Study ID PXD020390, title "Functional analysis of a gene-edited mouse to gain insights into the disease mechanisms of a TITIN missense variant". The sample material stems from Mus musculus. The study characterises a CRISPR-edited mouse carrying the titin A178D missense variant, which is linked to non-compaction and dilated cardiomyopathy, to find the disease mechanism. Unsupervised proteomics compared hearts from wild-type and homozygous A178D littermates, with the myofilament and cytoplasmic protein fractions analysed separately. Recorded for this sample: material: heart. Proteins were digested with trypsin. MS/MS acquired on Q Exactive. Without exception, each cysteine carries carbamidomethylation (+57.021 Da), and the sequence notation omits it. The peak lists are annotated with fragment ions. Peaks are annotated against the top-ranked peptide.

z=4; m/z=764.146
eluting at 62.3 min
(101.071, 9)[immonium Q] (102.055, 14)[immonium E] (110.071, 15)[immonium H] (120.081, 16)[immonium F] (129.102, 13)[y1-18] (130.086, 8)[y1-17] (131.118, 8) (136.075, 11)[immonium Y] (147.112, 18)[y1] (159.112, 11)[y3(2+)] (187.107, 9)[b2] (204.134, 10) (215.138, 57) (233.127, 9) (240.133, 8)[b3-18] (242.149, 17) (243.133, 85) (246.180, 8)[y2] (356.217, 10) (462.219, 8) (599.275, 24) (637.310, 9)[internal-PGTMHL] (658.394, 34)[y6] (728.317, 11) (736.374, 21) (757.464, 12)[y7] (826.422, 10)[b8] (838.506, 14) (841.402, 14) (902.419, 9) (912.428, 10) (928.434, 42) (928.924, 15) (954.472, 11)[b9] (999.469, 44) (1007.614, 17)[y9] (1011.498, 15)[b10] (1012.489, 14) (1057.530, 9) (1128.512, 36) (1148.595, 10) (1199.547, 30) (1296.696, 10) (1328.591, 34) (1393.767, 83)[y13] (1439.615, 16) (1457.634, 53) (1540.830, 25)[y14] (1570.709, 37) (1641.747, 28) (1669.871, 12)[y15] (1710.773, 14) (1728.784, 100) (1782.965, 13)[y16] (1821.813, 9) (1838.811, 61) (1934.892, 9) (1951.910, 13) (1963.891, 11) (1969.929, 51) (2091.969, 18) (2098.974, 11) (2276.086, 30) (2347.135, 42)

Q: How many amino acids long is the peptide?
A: A total of 28 residues.

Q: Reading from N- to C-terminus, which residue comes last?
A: It is lysine (K).

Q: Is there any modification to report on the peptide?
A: Nope.

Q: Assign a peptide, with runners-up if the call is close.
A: {"VSAINHFGQGPYLEFPGTMHLVPMLAVK": "secure"}

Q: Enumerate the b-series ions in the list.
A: b2, b8, b9 and b10.

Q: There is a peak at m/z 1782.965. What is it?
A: The peak at m/z 1782.965 is the ion y16, which here means the last 16 residues (LEFPGTMHLVPMLAVK), charge 1+.